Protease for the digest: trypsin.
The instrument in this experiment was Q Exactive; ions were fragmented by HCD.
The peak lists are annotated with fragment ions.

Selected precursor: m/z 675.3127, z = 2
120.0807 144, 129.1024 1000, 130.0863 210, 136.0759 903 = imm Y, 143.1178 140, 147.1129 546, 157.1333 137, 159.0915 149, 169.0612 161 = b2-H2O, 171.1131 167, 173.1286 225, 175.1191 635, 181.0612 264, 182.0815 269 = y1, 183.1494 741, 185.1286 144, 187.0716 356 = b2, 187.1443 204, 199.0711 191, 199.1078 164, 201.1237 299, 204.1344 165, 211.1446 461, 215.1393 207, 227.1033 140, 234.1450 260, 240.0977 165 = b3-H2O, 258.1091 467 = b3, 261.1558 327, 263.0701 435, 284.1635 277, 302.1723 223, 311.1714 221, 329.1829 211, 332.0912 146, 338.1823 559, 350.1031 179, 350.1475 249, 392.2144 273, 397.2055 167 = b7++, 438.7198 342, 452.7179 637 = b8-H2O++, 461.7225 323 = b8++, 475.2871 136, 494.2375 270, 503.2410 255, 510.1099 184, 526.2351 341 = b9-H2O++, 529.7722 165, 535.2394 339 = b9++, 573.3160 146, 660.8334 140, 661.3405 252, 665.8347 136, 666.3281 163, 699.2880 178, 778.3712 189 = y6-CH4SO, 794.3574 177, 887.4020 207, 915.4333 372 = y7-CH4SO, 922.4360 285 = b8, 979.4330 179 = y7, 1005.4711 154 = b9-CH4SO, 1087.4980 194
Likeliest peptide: EGAIHREEM(ox)VY
How sure: 0.99
Chemical formula: C57H88N16O20S | Calculated mass: 1348.6082 Da | Bond coverage: 7 of 10 | Precursor neutral mass: 1348.611 Da | Termini: one end was not made by the enzyme